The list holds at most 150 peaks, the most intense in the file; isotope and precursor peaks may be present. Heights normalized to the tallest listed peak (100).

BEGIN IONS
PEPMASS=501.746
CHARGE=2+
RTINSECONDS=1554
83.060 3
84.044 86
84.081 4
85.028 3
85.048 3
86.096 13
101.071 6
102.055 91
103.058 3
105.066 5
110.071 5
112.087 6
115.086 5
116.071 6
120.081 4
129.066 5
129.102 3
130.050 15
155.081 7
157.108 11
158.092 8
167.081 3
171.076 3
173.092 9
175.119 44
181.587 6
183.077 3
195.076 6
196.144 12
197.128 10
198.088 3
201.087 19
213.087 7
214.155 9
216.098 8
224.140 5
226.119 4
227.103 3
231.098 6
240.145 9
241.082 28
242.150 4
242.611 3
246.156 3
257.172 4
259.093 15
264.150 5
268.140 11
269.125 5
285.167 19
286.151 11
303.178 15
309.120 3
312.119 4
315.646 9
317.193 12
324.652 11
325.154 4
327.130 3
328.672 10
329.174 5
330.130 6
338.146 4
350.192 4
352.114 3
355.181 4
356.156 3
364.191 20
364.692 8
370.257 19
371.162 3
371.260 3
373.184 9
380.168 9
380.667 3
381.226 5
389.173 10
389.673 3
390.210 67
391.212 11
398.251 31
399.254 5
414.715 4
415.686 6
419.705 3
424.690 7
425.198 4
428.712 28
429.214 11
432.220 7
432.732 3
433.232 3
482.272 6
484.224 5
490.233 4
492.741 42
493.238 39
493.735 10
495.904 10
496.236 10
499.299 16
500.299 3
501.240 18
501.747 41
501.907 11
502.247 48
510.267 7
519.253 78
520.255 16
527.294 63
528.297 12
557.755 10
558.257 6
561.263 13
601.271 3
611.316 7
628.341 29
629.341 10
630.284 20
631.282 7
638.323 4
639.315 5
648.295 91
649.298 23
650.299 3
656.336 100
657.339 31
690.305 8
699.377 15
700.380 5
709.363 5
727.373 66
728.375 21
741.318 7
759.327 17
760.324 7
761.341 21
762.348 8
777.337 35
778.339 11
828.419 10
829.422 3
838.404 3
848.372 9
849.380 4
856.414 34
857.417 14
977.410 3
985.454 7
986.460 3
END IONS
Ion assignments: 84.04 -> imm E-H2O | 85.05 -> imm E-H2O M+1 | 86.10 -> imm L/I | 101.07 -> a1+ | 102.06 -> imm E | 103.06 -> imm E M+1 | 112.09 -> imm R-NH3 | 157.11 -> y1-H2O+ | 158.09 -> y1-NH3+ | 175.12 -> y1+ | 214.16 -> a2+ | 224.14 -> b2-H2O+ | 242.15 -> b2+ | 246.16 -> y2+ | 317.19 -> y3+ | 425.20 -> b4-NH3+ | 428.71 -> y8-H2O++ | 429.21 -> y8-H2O++ M+1 | 432.22 -> y4+ | 492.74 -> precursor-H2O++ | 501.75 -> precursor++ | 502.25 -> precursor++ M+1 | 561.26 -> y5+ | 690.31 -> y6+ | 761.34 -> y7+ | 762.35 -> y7+ M+1 | 856.41 -> y8-H2O+ | 857.42 -> y8-H2O+ M+1
Best match: QLAEEDAAR (confidence 0.99)
Monoisotopic mass: 1001.4778 Da; Organism: Homo sapiens; Order not shown by the fragments: Q1-L2
Apparently also in the isolation window: RQLEEAEEESQR [z=3] - 285.17 -> b2+ | 303.18 -> y2+ | 390.21 -> y3+ | 398.25 -> b3+ | 519.25 -> y4+ | 527.29 -> b4+ | 648.30 -> y5+ | 656.34 -> b5+ | 727.37 -> b6+ | 777.34 -> y6+ | 848.37 -> y7+ | 977.41 -> y8+ | 985.45 -> b8+

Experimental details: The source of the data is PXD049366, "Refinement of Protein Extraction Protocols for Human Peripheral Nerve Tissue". Taxon: Homo sapiens. Peptides were generated by digestion with trypsin. The fragmentation method was HCD, and the measurements were made on Orbitrap Eclipse.